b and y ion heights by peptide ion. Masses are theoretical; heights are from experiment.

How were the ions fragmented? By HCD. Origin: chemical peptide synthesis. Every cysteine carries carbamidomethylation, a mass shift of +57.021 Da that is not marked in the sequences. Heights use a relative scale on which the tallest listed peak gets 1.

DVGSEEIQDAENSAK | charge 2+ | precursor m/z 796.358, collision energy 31
147.113 [0.739] = y1
215.103 [0.437] = b2
218.150 [0.266] = y2
272.124 [0.470] = b3
617.241 [0.296] = b6
619.305 [0.471] = y6
734.332 [0.732] = y7
862.390 [1.000] = y8
975.474 [0.713] = y9
1104.517 [0.597] = y10
1233.559 [0.398] = y11
1377.613 [0.350] = y13

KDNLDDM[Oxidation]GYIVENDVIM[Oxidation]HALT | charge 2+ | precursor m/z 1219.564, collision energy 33
244.129 [0.177] = b2
358.172 [0.118] = b3
441.246 [1.000] = y4
471.256 [0.313] = b4
586.283 [0.824] = b5
588.281 [0.385] = y5
591.261 [0.096] = b10++
701.310 [0.981] = b6
800.433 [0.180] = y7
819.851 [0.740] = b14++
848.345 [0.178] = b7
869.385 [0.230] = b15++
915.460 [0.122] = y8
1067.975 [0.158] = b18++
1068.430 [0.547] = b9
1103.493 [0.413] = b19++
1158.546 [0.221] = y10
1160.035 [0.257] = b20++
1181.514 [0.653] = b10
1257.614 [0.176] = y11
1280.583 [0.267] = b11
1409.625 [0.156] = b12

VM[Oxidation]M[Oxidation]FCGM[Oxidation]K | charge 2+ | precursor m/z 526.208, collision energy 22
147.113 [0.101] = y1
247.111 [0.358] = b2
294.148 [0.025] = y2
351.170 [0.116] = y3
394.146 [0.139] = b3
403.156 [0.044] = y6++
476.673 [0.875] = y7++
511.200 [0.171] = y4
541.215 [0.063] = b4
658.269 [0.239] = y5
701.246 [0.054] = b5
758.267 [0.024] = b6
805.304 [1.000] = y6
905.302 [0.088] = b7
952.340 [0.106] = y7

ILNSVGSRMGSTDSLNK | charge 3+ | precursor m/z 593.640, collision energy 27
131.081 [0.015] = y2++
147.113 [0.161] = y1
227.175 [0.157] = b2
261.156 [0.068] = y2
341.218 [0.059] = b3
374.240 [0.036] = y3
598.290 [0.028] = y11++
626.801 [0.270] = y12++
676.335 [0.198] = y13++
677.346 [0.028] = y6
719.851 [0.242] = y14++
776.873 [1.000] = y15++
821.400 [0.029] = y8
833.415 [0.389] = y16++

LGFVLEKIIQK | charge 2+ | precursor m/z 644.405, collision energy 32
147.113 [0.329] = y1
171.113 [0.153] = b2
275.171 [0.278] = y2
318.181 [1.000] = b3
379.742 [0.011] = y6++
388.255 [0.310] = y3
417.250 [0.320] = b4
436.284 [0.167] = y7++
450.781 [0.009] = b8++
485.818 [0.341] = y8++
501.340 [0.219] = y4
530.334 [0.093] = b5
559.353 [0.391] = y9++
571.353 [0.010] = b10++
587.863 [0.576] = y10++
629.434 [0.313] = y5
659.376 [0.091] = b6
758.477 [0.512] = y6
787.471 [0.126] = b7
871.561 [0.917] = y7
900.555 [0.279] = b8
970.630 [0.302] = y8
1013.639 [0.157] = b9
1117.698 [0.054] = y9
1141.698 [0.052] = b10
1174.719 [0.086] = y10

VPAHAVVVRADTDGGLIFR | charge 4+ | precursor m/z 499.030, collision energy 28
175.119 [0.070] = y1
197.128 [0.014] = b2
218.139 [0.073] = y3++
274.681 [0.027] = y4++
322.187 [0.359] = y2
405.224 [0.038] = b4
435.271 [0.500] = y3
444.574 [0.023] = b13+++
463.581 [0.025] = b14+++
476.262 [0.104] = b5
532.772 [0.014] = y10++
548.355 [0.075] = y4
558.320 [0.029] = b11++
575.330 [0.049] = b6
575.985 [0.433] = y16+++
599.664 [0.133] = y17+++
605.377 [0.047] = y5
608.844 [0.034] = b12++
632.015 [1.000] = y18+++
660.357 [0.100] = y12++
662.398 [0.117] = y6
666.357 [0.075] = b13++
694.868 [0.065] = b14++
709.891 [0.230] = y13++
723.378 [0.462] = b15++
759.425 [0.203] = y14++
779.920 [0.070] = b16++
794.944 [0.327] = y15++
863.473 [0.087] = y16++
878.473 [0.038] = y8
898.992 [0.023] = y17++
1064.537 [0.009] = y10

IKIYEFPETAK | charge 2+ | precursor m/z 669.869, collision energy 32
147.113 [0.092] = y1
218.150 [0.061] = y2
242.186 [0.653] = b2
319.198 [0.150] = y3
355.270 [0.362] = b3
448.240 [0.015] = y4
518.334 [0.030] = b4
545.293 [0.717] = y5
613.327 [0.423] = y10++
647.376 [0.032] = b5
692.361 [0.404] = y6
794.445 [0.045] = b6
821.404 [0.275] = y7
891.497 [0.007] = b7
984.467 [0.949] = y8
1020.540 [0.020] = b8
1097.551 [1.000] = y9
1121.588 [0.008] = b9
1225.646 [0.029] = y10

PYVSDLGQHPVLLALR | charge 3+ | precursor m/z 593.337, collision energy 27
175.119 [0.054] = y1
261.123 [0.505] = b2
288.203 [0.023] = y2
359.240 [0.034] = y3
360.192 [0.138] = b3
391.268 [0.079] = y7++
447.224 [0.038] = b4
459.798 [0.058] = y8++
472.324 [0.023] = y4
499.241 [0.137] = b9++
552.338 [0.101] = y10++
562.251 [0.080] = b5
585.408 [0.041] = y5
608.880 [0.281] = y11++
666.393 [0.086] = y12++
684.477 [0.030] = y6
709.909 [0.659] = y13++
732.356 [0.029] = b7
759.444 [1.000] = y14++
781.529 [0.356] = y7
840.975 [0.437] = y15++
860.415 [0.051] = b8
918.588 [0.078] = y8
997.474 [0.052] = b9

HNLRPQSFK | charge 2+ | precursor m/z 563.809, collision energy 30
147.113 [0.563] = y1
252.109 [0.385] = b2
294.181 [0.056] = y2
381.213 [0.059] = y3
417.222 [0.192] = b7++
490.757 [0.420] = b8++
495.280 [0.249] = y8++
521.294 [0.277] = b4
606.325 [0.233] = y5
746.406 [0.182] = b6
762.426 [0.104] = y6
833.438 [0.087] = b7
875.510 [0.541] = y7
980.506 [0.227] = b8
989.553 [1.000] = y8

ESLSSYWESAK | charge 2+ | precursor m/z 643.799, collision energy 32
147.113 [0.171] = y1
217.082 [0.229] = b2
218.150 [0.114] = y2
305.182 [0.511] = y3
330.166 [0.030] = b3
392.187 [0.033] = y6++
417.198 [0.022] = b4
434.225 [0.324] = y4
620.304 [0.587] = y5
783.367 [0.438] = y6
853.373 [0.025] = b7
870.399 [0.693] = y7
957.431 [1.000] = y8
1070.515 [0.211] = y9
1157.547 [0.048] = y10